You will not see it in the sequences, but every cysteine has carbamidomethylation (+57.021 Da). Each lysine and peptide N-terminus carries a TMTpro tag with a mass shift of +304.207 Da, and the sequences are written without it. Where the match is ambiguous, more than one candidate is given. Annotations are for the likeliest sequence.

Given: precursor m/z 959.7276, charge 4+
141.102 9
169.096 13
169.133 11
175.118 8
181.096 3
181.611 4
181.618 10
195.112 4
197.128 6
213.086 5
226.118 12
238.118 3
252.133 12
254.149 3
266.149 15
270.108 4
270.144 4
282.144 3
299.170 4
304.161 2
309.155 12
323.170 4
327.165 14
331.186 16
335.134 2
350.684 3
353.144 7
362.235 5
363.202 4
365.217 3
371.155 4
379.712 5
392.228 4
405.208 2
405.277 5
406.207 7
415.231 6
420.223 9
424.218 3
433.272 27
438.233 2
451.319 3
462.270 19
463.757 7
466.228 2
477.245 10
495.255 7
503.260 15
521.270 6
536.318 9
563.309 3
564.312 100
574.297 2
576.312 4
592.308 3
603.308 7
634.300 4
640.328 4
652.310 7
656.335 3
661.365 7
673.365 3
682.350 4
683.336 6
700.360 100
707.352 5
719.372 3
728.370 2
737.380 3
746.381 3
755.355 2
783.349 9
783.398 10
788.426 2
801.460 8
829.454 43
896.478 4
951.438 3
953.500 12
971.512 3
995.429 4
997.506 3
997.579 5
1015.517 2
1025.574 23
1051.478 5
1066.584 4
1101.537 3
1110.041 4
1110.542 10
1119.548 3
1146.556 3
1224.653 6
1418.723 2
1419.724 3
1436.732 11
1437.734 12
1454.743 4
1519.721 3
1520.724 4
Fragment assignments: {"y6": 700.360, "b3": 564.312, "b6": 829.454, "b2": 433.272, "b8": 1025.574, "internal-PPAPV": 462.270, "internal-PPA": 266.149, "internal-PAGT": 327.165, "internal-PA": 169.096, "internal-PPG": 252.133, "y9-H3PO4": 953.500, "y14-H3PO4 iso1": 1437.734, "internal-PAG": 226.118, "internal-PV-CO": 169.133, "y14-H3PO4": 1436.732, "y7-H3PO4": 783.398, "y22-H3PO4++ iso1": 1110.542, "internal-PAPPG": 420.223, "a3": 536.318, "internal-PA-CO": 141.102, "y1": 175.118, "a6": 801.460, "y5": 603.308, "internal-PAGTPA": 495.255, "b4": 661.365, "y6-NH3": 683.336, "y12-H3PO4": 1224.653, "internal-PPGPAT": 521.270, "internal-PV": 197.128, "internal-PD": 213.086, "b1": 362.235, "y9": 1051.478, "a8": 997.579, "a2": 405.277, "internal-PPAP": 363.202, "internal-PP": 195.112, "y22-H3PO4++": 1110.041, "y6-H2O": 682.350, "y10-H3PO4": 1066.584, "y8-H3PO4": 896.478, "internal-PDG": 270.108, "internal-APPG": 323.170, "internal-PDGT": 371.155, "internal-TPA": 270.144, "internal-PAPV": 365.217, "internal-PAGTP": 424.218, "y10-H2O": 1146.556, "y6++": 350.684, "y2": 304.161, "y3": 405.208}
Candidate peptides:
1) GAMPPAPVPAGTPAPPGPATMMPDGTLGLT[Phospho]PPTTER: 0.99
Mods: phosphorylation on T30; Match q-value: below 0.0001; Source protein: Non-POU domain-containing octamer-binding protein (NONO, Q15233); Taxon: Homo sapiens; Neutral mass: 3834.881 Da; Order not shown by the fragments: P5-A6, P7-V8, P9-L27, G28-T30, P32-T33

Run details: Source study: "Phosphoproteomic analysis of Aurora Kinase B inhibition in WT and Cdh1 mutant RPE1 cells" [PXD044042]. Source species: Homo sapiens. Sample details: strain: RPE1; material: cells; tmt mix: wild type and Cdh1 mutant, barasertib and untreated. Proteolytic enzyme: trypsin. MS instrument: Orbitrap Eclipse | fragmentation: HCD.